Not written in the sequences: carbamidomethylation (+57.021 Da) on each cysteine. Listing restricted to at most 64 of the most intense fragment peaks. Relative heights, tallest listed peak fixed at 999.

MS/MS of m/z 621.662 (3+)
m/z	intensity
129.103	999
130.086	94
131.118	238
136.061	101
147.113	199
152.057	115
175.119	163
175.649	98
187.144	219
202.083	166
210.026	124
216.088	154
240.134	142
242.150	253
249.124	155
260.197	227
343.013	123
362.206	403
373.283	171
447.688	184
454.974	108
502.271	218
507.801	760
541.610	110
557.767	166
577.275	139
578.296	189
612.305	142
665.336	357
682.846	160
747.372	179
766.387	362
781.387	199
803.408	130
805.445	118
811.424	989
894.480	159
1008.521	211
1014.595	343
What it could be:
#1 IQKENEINKTYQAQR (prob. 99%)
Molecular formula: C79H131N25O27 | Share of listed intensity explained: 33% | Backbone bonds with an ion: 9 of 14 | Source protein: Protein GrpE (grpE, P63191) | Neutral mass: 1861.964 Da | Order not shown by the fragments: I1-Q2, N5-I7, Q12-Q14
Explained peaks:
175.119	y1
502.271	y4
665.336	y5
766.387	y6
894.480	y7
1008.521	y8
682.846	y11(2+)
747.372	y12(2+)
811.424	y13(2+)
242.150	b2

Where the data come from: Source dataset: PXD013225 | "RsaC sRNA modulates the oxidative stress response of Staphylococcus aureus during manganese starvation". The sample originates from Staphylococcus aureus. The sample: material: cytoplasmic proteins; method: label-free nanoLC-MS/MS. Enzyme used for proteolysis: trypsin.